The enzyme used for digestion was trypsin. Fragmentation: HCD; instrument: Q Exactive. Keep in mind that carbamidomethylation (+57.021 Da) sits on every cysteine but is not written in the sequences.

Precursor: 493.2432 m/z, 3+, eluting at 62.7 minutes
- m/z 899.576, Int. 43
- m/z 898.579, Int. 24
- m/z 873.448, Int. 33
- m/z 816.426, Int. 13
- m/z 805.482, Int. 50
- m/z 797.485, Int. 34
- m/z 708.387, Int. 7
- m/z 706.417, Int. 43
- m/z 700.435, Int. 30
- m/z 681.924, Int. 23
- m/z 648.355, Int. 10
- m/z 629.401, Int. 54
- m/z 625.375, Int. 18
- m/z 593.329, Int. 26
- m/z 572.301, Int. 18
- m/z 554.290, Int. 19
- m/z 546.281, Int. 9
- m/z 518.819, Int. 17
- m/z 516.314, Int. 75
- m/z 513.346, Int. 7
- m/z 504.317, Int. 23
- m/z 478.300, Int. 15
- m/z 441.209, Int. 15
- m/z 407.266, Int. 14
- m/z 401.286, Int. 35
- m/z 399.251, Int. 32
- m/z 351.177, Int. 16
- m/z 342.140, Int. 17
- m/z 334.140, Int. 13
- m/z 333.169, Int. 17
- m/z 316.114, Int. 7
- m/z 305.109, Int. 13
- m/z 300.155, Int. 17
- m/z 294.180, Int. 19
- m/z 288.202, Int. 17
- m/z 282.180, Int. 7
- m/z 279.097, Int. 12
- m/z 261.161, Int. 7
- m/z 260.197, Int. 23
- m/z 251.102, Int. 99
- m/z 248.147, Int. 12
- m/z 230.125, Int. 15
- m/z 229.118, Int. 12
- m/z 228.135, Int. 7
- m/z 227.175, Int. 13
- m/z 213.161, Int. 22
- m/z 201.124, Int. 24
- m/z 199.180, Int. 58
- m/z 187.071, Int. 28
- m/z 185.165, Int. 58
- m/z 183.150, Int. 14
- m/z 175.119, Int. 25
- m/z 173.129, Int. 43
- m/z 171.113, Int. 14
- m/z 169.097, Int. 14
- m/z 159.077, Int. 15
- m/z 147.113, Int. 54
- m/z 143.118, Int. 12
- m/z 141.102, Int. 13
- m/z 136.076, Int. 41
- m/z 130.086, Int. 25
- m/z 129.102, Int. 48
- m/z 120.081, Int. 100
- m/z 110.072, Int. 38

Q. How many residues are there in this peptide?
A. 13 residues in total.

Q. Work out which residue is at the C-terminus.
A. Arginine (R)

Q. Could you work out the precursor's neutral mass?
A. Computed: 1476.708 Da. Method: (m/z − 1.00728) × 3.

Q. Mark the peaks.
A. y1 175.119, y2 288.202, y3 401.286, y4 516.314, y5 629.401, y6 700.435, y7 797.485, y7²⁺ 399.251, b2 279.097, a2 251.102, int. PAL 282.180, int. ALD 300.155, int. GEE 316.114, imm(Y) 136.076

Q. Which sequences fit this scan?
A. DYGEESPALDILR
Estimated probability: 0.99

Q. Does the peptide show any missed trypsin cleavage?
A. Missed sites: 0.

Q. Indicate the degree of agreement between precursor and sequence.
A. Using the theoretical m/z of 493.2438, one obtains an error of -1.3 ppm.